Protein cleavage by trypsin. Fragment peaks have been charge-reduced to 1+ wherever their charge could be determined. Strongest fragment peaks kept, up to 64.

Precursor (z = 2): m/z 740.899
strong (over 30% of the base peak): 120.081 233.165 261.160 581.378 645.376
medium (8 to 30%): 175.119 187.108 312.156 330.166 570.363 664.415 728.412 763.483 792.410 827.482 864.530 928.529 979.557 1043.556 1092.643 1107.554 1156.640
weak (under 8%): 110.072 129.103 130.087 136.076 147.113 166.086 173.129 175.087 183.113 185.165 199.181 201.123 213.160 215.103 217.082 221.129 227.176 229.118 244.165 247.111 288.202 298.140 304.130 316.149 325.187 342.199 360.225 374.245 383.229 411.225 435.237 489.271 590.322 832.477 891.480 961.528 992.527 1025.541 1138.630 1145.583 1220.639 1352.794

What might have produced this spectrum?
- FILDTVM(+15.99)PLM(+15.99)LR (almost certain)

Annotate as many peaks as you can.
| m/z | ion |
|---|---|
| 120.081 | F immonium |
| 173.129 | internal-TV-CO |
| 175.119 | y1 |
| 183.113 | internal-TV-H2O |
| 199.181 | internal-IL-CO |
| 201.123 | internal-TV |
| 217.082 | internal-DT |
| 227.176 | internal-IL |
| 229.118 | internal-LD |
| 233.165 | a2 |
| 247.111 | internal-VM(+15.99) |
| 261.160 | b2 |
| 288.202 | y2 |
| 298.140 | internal-DTV-H2O |
| 312.156 | internal-LDT-H2O |
| 316.149 | internal-DTV |
| 330.166 | internal-LDT |
| 374.245 | b3 |
| 435.237 | y3 |
| 489.271 | b4 |
| 581.378 | y5-CH4SO |
| 590.322 | b5 |
| 645.376 | y5 |
| 728.412 | y6-CH4SO |
| 792.410 | y6 |
| 827.482 | y7-CH4SO |
| 891.480 | y7 |
| 928.529 | y8-CH4SO |
| 992.527 | y8 |
| 1043.556 | y9-CH4SO |
| 1107.554 | y9 |
| 1156.640 | y10-CH4SO |
| 1220.639 | y10 |

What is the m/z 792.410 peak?
Identity of m/z 792.410: y6 - the last 6 residues (MPLMLR), charge 1+.

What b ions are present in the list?
b2, b3, b4 and b5.

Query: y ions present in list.
y1, y2, y3, y5, y6, y7, y8, y9 and y10.

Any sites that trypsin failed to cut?
No missed sites.